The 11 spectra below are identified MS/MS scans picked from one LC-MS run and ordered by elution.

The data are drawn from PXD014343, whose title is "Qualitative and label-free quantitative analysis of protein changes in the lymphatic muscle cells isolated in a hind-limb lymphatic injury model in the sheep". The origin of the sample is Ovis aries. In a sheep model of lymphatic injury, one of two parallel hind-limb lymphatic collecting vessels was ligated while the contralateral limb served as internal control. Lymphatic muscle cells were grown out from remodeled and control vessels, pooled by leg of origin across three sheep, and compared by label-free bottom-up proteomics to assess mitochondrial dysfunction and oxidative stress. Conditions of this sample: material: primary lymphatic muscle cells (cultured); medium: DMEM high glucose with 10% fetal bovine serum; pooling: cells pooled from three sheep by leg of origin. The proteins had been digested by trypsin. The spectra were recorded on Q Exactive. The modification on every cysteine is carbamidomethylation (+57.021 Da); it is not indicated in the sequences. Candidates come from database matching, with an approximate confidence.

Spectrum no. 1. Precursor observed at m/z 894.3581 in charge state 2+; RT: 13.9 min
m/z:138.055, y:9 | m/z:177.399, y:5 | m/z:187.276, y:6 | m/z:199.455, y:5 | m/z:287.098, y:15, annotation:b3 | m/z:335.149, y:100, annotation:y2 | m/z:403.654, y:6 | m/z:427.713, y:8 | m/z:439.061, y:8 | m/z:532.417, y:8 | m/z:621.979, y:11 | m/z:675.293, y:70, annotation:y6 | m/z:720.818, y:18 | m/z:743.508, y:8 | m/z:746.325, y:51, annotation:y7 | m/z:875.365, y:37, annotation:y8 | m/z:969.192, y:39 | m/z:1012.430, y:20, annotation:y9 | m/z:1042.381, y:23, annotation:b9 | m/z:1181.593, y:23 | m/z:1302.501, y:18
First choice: DGNVTCEHEAPGADCR [high, 90%]
Mods: only the fixed ones
Error: +1.0 ppm

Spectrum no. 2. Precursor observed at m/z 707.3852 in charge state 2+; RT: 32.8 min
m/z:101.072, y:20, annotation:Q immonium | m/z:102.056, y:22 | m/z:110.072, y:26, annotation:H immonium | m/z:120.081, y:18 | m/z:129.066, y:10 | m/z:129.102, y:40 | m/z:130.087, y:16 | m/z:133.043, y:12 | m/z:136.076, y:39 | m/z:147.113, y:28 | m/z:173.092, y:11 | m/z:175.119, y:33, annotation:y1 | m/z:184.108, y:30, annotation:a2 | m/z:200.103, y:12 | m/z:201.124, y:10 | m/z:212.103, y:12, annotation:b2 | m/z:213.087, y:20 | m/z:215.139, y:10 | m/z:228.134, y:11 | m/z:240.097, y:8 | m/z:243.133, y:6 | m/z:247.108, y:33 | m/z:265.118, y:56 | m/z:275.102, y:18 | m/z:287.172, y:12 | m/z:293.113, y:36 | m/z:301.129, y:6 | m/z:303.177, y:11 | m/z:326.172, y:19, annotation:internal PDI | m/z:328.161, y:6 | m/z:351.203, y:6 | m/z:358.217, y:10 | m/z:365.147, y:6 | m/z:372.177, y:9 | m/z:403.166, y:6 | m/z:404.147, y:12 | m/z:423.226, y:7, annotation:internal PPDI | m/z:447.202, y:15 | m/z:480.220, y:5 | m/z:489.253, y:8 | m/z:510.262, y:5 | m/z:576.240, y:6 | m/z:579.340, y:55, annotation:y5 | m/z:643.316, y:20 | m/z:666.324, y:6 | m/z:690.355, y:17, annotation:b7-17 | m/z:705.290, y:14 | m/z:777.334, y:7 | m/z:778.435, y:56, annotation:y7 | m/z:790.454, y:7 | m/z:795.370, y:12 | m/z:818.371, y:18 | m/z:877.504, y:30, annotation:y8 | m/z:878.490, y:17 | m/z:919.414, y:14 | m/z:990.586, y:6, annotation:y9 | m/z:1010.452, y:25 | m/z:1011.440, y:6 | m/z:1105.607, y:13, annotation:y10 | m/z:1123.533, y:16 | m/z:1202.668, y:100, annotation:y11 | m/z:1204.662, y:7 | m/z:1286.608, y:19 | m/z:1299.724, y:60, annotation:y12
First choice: NPPDIVAQPGHIR [very high, 99%]
Mods: none
Error: +2.4 ppm

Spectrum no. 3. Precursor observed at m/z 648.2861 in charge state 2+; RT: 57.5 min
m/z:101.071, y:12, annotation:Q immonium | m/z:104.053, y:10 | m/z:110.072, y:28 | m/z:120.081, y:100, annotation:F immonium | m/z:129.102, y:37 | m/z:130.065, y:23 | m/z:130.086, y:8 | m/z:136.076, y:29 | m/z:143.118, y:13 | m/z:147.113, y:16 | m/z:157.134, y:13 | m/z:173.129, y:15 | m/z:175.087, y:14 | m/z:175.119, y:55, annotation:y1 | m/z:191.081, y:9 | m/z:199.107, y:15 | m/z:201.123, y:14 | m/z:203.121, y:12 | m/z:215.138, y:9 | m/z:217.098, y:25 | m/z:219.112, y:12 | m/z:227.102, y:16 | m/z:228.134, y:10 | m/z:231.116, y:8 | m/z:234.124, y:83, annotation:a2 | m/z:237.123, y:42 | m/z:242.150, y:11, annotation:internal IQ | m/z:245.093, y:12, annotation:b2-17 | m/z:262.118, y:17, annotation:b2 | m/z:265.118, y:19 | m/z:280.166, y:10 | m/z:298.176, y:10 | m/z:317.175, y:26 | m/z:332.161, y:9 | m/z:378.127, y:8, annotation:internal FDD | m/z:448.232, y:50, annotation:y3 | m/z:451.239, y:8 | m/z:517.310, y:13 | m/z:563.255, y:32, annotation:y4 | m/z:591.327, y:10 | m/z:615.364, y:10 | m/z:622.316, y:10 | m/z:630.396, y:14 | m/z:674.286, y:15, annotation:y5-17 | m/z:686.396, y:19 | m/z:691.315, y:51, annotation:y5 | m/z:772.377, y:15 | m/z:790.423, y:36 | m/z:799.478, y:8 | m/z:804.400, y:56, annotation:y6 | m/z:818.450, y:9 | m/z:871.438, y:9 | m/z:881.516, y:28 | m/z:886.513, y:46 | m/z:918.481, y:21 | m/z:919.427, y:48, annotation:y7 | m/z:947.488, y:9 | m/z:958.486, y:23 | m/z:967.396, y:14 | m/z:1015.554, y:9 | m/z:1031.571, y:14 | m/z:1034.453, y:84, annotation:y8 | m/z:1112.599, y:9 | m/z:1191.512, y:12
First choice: NFDDIQDSWR [very high, 99%]
Mods: none
Error: -0.1 ppm

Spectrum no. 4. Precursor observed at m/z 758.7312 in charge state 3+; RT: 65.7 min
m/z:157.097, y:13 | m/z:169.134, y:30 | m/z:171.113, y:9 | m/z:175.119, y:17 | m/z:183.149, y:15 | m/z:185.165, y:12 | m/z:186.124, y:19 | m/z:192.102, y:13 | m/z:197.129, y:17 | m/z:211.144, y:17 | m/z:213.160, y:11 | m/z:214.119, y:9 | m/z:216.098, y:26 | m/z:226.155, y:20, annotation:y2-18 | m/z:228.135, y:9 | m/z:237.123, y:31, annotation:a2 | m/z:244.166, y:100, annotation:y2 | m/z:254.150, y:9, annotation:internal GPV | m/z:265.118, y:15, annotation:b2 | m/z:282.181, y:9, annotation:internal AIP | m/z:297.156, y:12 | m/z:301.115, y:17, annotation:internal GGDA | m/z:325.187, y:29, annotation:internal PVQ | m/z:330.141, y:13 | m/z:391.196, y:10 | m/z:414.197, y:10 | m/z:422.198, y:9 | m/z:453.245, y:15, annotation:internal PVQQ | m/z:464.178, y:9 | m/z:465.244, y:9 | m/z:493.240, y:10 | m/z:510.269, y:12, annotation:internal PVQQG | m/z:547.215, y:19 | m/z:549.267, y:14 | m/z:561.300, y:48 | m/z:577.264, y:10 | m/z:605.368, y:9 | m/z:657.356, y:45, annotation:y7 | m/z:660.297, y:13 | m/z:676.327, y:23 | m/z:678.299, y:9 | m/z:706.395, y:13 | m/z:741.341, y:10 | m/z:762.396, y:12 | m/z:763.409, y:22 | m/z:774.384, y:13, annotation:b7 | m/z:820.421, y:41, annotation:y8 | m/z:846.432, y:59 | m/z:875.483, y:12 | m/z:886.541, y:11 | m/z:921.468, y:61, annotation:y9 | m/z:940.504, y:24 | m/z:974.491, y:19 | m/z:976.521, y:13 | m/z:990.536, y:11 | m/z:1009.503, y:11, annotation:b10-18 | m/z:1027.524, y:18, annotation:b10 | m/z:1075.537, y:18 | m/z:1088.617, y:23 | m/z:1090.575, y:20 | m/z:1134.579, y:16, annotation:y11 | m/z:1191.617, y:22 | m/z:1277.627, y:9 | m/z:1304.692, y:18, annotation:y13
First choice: YTPVQQGPVGINVTYGGDAIPK [high, 90%]
Mods: none
Error: +1.1 ppm

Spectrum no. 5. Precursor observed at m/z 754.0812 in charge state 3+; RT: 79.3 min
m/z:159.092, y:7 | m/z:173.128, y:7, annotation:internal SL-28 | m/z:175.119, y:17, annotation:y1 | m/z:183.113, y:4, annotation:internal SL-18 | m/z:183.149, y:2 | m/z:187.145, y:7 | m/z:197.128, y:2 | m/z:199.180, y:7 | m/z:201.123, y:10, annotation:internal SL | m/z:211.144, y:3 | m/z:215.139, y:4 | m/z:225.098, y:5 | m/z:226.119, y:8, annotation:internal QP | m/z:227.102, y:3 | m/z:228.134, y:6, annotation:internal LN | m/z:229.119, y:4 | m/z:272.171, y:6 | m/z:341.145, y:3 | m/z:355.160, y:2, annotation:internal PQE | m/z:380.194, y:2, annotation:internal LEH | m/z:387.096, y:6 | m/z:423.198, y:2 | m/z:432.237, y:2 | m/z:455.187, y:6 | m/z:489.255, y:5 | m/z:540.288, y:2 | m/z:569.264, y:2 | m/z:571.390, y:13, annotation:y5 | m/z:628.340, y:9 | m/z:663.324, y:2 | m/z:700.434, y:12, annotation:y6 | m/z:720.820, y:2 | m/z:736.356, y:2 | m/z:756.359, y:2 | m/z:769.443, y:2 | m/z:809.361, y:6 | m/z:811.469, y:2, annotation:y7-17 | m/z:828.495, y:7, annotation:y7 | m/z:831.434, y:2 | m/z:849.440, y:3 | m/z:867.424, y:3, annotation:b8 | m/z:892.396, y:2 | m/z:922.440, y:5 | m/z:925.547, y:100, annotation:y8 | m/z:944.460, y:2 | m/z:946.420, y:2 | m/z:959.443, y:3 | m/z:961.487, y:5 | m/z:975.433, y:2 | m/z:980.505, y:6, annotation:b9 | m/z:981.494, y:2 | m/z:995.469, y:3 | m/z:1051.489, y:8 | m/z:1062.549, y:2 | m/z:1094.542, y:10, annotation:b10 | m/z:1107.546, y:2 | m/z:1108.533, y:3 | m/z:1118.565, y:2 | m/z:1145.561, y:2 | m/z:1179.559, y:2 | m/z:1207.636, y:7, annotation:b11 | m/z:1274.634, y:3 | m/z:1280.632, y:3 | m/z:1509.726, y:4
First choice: GTSLELEHLNLQPQEGLLLR [high, 90%]
Mods: none
Error: -0.2 ppm

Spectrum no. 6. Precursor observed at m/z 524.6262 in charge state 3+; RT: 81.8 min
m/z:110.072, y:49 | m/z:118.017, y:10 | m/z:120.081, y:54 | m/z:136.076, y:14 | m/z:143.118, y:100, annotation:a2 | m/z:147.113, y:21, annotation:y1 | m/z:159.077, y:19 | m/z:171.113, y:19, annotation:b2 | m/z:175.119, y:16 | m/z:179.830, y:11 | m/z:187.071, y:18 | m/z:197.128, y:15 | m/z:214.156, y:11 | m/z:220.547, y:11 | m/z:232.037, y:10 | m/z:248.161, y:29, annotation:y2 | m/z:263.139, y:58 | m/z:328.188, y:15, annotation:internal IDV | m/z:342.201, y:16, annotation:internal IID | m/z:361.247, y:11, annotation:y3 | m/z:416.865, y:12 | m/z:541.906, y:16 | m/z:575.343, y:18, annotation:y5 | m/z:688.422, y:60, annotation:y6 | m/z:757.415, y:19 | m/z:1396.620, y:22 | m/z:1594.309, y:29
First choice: GIGTNEQAIIDVLTK [high, 90%]
Mods: none
Error: +0.1 ppm

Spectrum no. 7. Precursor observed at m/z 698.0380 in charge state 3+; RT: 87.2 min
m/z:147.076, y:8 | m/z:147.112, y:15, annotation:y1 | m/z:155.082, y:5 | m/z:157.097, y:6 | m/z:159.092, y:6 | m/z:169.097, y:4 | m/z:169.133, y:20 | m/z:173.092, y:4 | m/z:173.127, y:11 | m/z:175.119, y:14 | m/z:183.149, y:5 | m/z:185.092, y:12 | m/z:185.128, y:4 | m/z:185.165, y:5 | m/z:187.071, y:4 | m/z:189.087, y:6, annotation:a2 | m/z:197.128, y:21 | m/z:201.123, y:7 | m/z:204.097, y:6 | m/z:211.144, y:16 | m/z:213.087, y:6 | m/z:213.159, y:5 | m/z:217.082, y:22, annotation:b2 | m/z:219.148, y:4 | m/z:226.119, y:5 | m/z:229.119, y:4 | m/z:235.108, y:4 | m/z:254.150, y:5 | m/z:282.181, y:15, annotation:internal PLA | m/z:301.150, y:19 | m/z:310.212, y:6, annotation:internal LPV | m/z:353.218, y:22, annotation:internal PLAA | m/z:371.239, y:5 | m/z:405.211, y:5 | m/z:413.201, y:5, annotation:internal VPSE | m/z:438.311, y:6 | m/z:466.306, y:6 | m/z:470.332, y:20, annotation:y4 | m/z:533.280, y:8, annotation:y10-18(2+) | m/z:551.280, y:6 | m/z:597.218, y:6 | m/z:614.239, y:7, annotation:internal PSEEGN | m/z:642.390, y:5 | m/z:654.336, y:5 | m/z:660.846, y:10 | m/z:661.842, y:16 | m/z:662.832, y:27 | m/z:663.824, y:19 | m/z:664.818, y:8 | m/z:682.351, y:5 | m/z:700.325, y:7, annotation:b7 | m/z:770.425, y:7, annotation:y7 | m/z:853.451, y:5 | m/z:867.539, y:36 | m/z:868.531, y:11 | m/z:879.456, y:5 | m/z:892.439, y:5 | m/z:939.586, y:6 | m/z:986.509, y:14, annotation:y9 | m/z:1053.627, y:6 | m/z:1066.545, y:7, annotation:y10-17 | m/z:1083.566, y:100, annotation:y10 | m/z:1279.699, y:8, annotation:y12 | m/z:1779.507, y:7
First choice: SEMPLAALPVPSEEGNPLLK [high, 90%]
Mods: none
Error: -0.0 ppm

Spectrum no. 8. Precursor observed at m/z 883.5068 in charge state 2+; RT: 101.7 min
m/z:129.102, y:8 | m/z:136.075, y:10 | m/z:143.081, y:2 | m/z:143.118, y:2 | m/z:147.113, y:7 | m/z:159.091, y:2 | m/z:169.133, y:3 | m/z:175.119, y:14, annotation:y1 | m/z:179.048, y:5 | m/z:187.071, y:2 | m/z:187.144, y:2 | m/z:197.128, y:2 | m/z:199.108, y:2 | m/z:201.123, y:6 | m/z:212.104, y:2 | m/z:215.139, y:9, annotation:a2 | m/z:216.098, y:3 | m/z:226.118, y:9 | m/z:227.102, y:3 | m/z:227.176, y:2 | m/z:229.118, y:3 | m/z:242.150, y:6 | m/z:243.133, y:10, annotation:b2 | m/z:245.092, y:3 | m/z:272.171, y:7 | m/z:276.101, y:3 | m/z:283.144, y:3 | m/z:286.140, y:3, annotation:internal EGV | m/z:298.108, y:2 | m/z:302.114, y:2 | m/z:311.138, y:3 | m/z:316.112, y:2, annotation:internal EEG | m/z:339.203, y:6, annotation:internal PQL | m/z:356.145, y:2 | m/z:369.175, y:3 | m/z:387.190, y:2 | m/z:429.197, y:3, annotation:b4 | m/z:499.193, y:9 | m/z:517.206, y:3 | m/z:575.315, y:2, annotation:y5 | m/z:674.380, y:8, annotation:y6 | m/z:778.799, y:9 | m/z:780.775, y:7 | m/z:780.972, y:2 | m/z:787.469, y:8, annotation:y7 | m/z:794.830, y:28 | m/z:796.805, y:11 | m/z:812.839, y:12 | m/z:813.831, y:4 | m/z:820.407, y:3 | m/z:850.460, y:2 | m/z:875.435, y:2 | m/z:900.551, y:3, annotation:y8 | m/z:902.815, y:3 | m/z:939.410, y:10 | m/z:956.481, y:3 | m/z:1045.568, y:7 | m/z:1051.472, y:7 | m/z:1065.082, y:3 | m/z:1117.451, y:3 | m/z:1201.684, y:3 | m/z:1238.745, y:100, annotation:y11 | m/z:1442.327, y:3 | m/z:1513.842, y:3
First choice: IEEGVPQLLIVLTADR [very high, 99%]
Mods: none
Error: +0.3 ppm

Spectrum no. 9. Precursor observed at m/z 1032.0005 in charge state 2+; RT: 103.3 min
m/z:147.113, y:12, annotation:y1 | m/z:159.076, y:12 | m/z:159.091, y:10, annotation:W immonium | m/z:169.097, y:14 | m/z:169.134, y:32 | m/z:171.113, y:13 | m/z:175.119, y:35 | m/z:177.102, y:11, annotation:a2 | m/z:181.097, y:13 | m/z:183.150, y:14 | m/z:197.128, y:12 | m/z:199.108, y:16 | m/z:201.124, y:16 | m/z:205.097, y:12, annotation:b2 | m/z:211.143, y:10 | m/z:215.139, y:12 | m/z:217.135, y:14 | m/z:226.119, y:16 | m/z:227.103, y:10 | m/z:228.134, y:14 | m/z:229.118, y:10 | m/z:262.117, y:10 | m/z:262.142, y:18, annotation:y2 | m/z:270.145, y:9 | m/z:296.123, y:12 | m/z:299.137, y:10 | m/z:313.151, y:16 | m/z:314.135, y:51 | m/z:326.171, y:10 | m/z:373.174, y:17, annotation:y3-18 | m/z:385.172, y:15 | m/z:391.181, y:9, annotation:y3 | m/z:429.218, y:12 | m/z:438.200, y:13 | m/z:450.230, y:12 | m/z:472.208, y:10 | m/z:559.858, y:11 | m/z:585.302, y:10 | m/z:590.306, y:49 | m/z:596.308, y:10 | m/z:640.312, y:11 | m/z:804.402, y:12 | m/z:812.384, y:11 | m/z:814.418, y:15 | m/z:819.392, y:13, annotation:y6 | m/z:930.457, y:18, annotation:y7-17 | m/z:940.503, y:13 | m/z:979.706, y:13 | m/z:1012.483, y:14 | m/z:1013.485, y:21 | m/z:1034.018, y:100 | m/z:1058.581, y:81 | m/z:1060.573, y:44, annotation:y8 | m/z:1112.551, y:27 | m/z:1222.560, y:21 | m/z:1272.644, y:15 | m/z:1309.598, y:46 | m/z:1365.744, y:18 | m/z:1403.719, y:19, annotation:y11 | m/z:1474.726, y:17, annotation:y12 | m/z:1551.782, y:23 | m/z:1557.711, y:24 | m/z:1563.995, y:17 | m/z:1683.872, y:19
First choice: GFPTDAALDDIKEWLEDK [high, 90%]
Mods: none
Error: -1.5 ppm

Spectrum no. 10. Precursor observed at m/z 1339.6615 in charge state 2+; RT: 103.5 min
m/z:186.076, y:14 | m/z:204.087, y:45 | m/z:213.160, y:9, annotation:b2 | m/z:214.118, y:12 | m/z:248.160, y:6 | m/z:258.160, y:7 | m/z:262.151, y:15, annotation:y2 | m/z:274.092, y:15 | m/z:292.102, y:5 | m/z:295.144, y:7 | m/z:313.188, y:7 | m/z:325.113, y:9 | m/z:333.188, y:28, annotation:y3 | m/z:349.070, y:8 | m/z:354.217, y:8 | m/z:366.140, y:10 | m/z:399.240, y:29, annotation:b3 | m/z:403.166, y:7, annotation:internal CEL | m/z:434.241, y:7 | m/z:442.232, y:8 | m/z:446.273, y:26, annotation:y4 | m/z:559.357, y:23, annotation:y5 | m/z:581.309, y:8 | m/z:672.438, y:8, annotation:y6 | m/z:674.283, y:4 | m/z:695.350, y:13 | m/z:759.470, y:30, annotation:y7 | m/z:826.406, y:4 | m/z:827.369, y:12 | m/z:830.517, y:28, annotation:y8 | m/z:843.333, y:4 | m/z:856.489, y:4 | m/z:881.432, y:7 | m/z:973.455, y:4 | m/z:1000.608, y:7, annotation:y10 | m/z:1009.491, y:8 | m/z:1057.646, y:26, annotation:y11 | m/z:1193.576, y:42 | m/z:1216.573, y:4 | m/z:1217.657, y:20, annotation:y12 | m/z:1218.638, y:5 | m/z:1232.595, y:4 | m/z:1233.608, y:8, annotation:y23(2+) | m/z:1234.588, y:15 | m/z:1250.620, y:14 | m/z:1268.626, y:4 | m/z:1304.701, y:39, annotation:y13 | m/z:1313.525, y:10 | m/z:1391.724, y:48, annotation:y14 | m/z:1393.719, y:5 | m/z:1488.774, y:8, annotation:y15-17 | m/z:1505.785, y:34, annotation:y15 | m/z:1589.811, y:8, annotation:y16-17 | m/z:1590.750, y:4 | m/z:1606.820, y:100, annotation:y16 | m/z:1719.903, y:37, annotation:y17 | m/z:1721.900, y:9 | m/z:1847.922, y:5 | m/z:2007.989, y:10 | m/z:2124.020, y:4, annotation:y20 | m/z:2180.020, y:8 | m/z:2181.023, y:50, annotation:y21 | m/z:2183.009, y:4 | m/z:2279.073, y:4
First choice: VLWVGDCELTNSSCGGLASLLLASR [very high, 99%]
Mods: only the fixed ones
Error: -4.5 ppm

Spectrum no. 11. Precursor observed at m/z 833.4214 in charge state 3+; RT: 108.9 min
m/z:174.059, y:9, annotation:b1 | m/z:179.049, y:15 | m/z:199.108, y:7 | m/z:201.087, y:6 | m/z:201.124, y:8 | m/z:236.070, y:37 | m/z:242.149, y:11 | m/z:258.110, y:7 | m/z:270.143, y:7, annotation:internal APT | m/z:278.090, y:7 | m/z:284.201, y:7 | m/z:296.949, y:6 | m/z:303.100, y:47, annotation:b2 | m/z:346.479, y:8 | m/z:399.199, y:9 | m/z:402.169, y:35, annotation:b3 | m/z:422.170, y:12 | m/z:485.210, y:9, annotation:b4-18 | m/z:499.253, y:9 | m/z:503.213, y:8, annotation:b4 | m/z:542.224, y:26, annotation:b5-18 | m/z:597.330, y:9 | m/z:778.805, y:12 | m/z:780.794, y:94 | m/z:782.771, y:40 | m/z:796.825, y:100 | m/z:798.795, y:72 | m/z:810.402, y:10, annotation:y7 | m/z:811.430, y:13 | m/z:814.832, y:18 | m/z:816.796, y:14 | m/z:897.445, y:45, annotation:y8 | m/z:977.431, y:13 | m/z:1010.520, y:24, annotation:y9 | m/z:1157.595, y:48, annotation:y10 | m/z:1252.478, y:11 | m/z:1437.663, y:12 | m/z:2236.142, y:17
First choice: (+42.01)-MEVTGLSAPTVNVFISSSLNSFR [high, 90%]
Mods: acetylation on the N-terminus
Error: -4.0 ppm